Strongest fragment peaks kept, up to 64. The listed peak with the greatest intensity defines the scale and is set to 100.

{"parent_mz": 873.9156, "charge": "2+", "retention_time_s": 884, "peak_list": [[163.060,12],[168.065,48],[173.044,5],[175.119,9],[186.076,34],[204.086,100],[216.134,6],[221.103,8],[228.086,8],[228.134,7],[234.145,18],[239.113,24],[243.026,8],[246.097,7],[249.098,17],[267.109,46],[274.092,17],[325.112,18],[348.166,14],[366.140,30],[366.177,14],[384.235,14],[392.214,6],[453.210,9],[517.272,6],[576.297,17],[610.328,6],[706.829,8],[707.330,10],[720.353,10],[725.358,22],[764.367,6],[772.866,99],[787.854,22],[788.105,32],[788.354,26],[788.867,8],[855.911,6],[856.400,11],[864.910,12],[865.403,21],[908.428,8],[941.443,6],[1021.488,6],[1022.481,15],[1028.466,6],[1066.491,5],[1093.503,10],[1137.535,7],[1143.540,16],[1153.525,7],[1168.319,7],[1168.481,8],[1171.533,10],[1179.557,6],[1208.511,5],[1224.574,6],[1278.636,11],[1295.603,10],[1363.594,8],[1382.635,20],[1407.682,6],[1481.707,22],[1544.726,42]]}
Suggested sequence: VQRPEDASGGSSPSGTSK
Confidence: 0.90
Modified residues: none
Formula: C69H115N23O30
Precursor error: -0.8 ppm
Cleavages seen: 8 of 17
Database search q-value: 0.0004
Precursor neutral mass: 1745.817 Da
What each peak is: y2-H2O at 216.134; b2 at 228.134; y2 at 234.145; b3 at 384.235; y4 at 392.214; y6 at 576.297; b5 at 610.328; b15²⁺ at 706.829; b15²⁺+i at 707.330; b6 at 725.358; prec-H2O²⁺ at 864.910; prec-NH3²⁺ at 865.403; y12 at 1022.481; b11-H2O at 1066.491; a12 at 1143.540; b12-H2O at 1153.525; b12 at 1171.533; y15 at 1363.594

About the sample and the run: Digest: trypsin. The data were collected using HCD fragmentation.